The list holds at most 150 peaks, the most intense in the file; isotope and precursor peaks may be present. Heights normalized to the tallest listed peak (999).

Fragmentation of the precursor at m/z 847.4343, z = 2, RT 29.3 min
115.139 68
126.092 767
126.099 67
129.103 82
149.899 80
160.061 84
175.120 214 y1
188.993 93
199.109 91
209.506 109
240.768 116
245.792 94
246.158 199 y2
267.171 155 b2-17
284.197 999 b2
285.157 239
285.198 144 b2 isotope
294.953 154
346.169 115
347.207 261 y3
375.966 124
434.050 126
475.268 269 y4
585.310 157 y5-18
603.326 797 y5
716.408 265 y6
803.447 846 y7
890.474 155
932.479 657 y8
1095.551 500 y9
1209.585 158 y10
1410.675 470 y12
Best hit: [+42.0106]-LKNSNYESIQQTAR
P(correct): 0.98
Alternative assignments: -
PTMs: acetylation on the N-terminus; Formula: C71H116N22O26; Calculated monoisotopic mass: 1692.8431 Da; Mass error: +6.5 ppm; From protein: Protein phosphatase PTC7 homolog (PPTC7, Q8NI37); Residues: 241-254; Taxon: Homo sapiens; Precursor neutral mass: 1692.854 Da; Order not fixed by the main ion series: L1-K2, N3-S4

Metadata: Species sampled: Homo sapiens. The digest was prepared with trypsin. The fragments were produced by HCD.